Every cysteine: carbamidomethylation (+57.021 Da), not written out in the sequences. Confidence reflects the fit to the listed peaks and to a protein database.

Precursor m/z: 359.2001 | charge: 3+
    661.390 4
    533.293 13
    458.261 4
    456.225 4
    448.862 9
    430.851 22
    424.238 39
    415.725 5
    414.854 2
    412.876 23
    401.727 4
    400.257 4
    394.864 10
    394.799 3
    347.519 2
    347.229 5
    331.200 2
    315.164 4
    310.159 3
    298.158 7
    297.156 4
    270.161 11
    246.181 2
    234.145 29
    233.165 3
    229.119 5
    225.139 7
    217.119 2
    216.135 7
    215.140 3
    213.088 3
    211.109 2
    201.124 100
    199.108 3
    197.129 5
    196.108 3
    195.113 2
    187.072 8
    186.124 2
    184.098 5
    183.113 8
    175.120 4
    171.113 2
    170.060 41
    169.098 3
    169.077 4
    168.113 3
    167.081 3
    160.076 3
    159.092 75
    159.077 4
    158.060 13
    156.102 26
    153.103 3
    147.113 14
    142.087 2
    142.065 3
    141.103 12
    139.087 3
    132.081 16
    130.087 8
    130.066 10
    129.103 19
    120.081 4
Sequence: DIWKGEISK
P(correct): 0.99
Mass error: +7.0 ppm; Cleavages seen: 6 of 8; Organism: Mytilus galloprovincialis; Neutral mass: 1074.578 Da; Stretches of unproven order: D1-I2, G5-E6
Peak labels:
147.113,y1
234.145,y2
347.229,y3
533.293,y5
661.390,y6
331.200,y6(2+)
424.238,y7(2+)
229.119,b2
129.103,y1-H2O
130.087,y1-NH3
216.135,y2-H2O
217.119,y2-NH3
458.261,y4-H2O
415.725,y7-NH3(2+)
211.109,b2-H2O
201.124,a2
159.077,internal GE-CO
186.124,internal KG
187.072,internal GE
297.156,internal KGE-H2O
315.164,internal KGE
159.092,imm(W)

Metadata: The specimen is from Mytilus galloprovincialis. Recorded for this sample: material: digestive gland. Proteins were cut into peptides with trypsin. Instrument used: LTQ Orbitrap Velos.